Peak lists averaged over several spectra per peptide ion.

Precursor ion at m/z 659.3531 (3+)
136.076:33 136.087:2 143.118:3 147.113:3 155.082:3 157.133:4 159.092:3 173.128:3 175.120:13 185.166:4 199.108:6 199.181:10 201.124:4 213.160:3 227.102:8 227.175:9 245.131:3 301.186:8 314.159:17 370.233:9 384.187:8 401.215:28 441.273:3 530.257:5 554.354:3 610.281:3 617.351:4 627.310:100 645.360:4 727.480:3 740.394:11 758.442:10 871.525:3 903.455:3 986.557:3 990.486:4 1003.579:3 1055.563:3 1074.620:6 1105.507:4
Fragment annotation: y1+ at 147.113, y7+ at 645.360, y8+ at 758.442, y10+ at 986.557, b6+ at 740.394, b7+ at 903.455, b8+ at 990.486, y11-H2O+ at 1055.563, imm(Y) at 136.076
Hits:
* NIQRLN[Deamidated]YSLDIAN[Deamidated]AAGIK | toss-up, 45%
* N[Deamidated]IQRLNYSLDIAN[Deamidated]AAGIK | toss-up, 40%
Source protein: Ferric enterobactin transport protein FepE (fepE, P26266)
Organism: Escherichia coli

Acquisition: Source organism: Escherichia coli. Tandem mass spectra were obtained by HCD.